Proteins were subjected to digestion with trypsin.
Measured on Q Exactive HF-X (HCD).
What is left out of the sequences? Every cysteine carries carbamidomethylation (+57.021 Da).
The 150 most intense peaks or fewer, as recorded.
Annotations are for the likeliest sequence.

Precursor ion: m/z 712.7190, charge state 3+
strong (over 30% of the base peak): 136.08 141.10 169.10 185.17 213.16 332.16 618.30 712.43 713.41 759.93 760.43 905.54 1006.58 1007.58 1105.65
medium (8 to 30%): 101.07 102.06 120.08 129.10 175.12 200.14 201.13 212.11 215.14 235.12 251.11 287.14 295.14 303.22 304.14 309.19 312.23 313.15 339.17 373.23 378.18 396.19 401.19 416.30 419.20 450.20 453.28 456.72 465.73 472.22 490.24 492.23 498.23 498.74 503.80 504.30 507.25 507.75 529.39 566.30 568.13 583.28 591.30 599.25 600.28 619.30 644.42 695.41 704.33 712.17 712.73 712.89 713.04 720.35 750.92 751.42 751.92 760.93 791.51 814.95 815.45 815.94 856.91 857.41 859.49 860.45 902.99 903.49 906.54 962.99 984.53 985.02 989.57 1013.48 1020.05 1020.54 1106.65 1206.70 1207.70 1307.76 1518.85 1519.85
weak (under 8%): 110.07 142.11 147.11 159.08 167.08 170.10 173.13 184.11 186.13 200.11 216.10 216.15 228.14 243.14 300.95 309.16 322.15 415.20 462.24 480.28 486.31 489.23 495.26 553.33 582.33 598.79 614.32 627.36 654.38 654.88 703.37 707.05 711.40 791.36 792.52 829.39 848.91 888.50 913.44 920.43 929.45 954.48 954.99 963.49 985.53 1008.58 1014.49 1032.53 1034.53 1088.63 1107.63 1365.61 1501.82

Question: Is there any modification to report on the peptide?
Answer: No, none to report.

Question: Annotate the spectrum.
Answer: {"169.10": "b2", "1006.58": "y8", "759.93": "y13++", "141.10": "a2", "760.43": "y13++ M+1", "618.30": "b6", "1007.58": "y8 M+1", "1105.65": "y9", "332.16": "b3", "905.54": "y7", "136.08": "Imm-Y", "175.12": "y1", "212.11": "internal PN", "815.45": "y14-NH3++", "1518.85": "y13", "1206.70": "y10", "751.42": "y13-NH3++", "529.39": "y4", "200.14": "y3-NH3++", "985.02": "y17++ M+1", "984.53": "y17++", "644.42": "y5", "490.24": "b5", "1106.65": "y9 M+1", "1519.85": "y13 M+1", "503.80": "y8++", "120.08": "Imm-F", "313.15": "internal PNT", "472.22": "b5-H2O", "419.20": "b4", "619.30": "b6 M+1", "750.92": "y13-H2O++", "416.30": "y3", "760.93": "y13++ M+2", "751.92": "y13-NH3++ M+1", "101.07": "Imm-Q", "906.54": "y7 M+1", "814.95": "y14-H2O++", "251.11": "internal YS", "903.49": "y16++ M+1", "450.20": "internal YSAQ", "902.99": "y16++", "859.49": "y15++", "815.94": "y14-NH3++ M+1", "1207.70": "y10 M+1", "287.14": "internal SAQ", "303.22": "y2", "1307.76": "y11", "304.14": "internal AYS-H2O", "1013.48": "b10-H2O", "401.19": "b4-H2O", "1020.05": "y18++", "600.28": "b6-H2O", "295.14": "internal PNT-H2O", "201.13": "internal TV", "1020.54": "y18++ M+1", "504.30": "y8++ M+1", "170.10": "b2 M+1", "1014.49": "b10-H2O M+1", "553.33": "y9++", "985.53": "y17++ M+2", "829.39": "b8", "1501.82": "y13-NH3", "184.11": "internal PN-CO", "200.11": "internal AQ", "462.24": "a5", "216.10": "internal NT", "173.13": "internal TV-CO", "322.15": "internal AYS", "1088.63": "y9-NH3", "654.88": "y11++ M+1", "159.08": "internal SA", "888.50": "y7-NH3", "707.05": "precursor-NH3+++", "654.38": "y11++", "142.11": "a2 M+1"}

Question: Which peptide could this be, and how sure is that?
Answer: PAYSAQPNTTVTNFDILKR
Chance of being right: 0.99

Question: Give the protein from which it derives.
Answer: Cell cycle protein GpsB (gpsB, A0AAW9JY55, Carnobacterium maltaromaticum), residues 72 to 90.

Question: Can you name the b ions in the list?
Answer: b2, b3, b4, b5, b6 and b8.